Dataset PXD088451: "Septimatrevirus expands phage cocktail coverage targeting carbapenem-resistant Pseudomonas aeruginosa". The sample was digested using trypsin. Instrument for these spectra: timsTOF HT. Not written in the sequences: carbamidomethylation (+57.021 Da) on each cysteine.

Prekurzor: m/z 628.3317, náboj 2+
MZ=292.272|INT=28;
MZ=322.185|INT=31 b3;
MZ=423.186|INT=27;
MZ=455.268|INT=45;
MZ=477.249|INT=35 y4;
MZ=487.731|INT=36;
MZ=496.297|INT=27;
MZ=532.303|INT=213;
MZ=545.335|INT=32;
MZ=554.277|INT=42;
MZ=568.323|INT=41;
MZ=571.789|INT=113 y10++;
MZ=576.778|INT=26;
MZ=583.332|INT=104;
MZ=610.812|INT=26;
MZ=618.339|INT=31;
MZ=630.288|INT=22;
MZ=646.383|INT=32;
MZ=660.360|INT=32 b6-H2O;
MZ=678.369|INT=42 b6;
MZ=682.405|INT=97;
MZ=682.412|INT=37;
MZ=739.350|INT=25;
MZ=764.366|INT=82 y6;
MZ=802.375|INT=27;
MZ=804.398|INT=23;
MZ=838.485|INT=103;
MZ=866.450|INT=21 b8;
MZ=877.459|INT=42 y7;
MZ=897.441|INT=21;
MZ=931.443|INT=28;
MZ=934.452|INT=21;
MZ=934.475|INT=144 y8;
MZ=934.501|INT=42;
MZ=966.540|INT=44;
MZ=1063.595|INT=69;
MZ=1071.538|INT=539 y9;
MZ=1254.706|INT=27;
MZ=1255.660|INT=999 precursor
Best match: LAHGLWTSGWK [0.99]
Calculated mass: 1254.6509 Da
Error: -1.7 ppm
Intensity explained: 62%
Backbone bonds with an ion: 8 of 10
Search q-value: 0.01
Precursor neutral mass: 1254.649 Da
Residues whose order the peaks leave open: G9-K11